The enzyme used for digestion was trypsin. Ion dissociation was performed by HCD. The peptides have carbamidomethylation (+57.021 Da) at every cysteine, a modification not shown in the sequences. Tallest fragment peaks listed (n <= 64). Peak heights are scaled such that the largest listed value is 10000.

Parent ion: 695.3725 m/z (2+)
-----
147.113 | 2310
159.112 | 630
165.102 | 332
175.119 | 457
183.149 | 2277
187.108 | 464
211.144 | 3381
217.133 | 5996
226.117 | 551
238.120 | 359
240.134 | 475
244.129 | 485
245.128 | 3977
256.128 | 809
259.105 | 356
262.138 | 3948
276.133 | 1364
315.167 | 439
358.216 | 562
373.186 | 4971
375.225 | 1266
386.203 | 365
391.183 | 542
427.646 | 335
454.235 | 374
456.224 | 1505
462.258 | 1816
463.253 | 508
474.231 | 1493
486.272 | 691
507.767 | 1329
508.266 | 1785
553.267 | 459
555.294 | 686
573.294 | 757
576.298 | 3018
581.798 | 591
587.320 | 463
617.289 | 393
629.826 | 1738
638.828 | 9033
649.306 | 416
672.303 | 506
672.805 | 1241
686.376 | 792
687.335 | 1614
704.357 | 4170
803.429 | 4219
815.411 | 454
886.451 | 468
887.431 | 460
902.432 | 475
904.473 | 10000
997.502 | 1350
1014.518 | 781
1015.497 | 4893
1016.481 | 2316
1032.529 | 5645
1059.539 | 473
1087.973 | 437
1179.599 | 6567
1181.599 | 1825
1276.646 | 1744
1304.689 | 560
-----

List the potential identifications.
IPFQTVQNSIDK (confidence 99%)

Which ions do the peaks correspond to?
ion	m/z
y1	147.113
a2	183.149
b2	211.144
PF-CO internal	217.133
y2-H2O	244.129
PF internal	245.128
y2	262.138
FQ internal	276.133
NSI internal	315.167
b3	358.216
PFQ internal	373.186
y3	375.225
y4	462.258
PFQT internal	474.231
b4	486.272
y9-H2O(2+)	507.767
y5	576.298
y10-NH3(2+)	581.798
b5	587.320
y11-H2O(2+)	629.826
y11(2+)	638.828
b6	686.376
y6-NH3	687.335
y6	704.357
y7	803.429
y8-H2O	886.451
y8	904.473
b9-H2O	997.502
y9-H2O	1014.518
y9-NH3	1015.497
y9	1032.529
y10	1179.599
y11	1276.646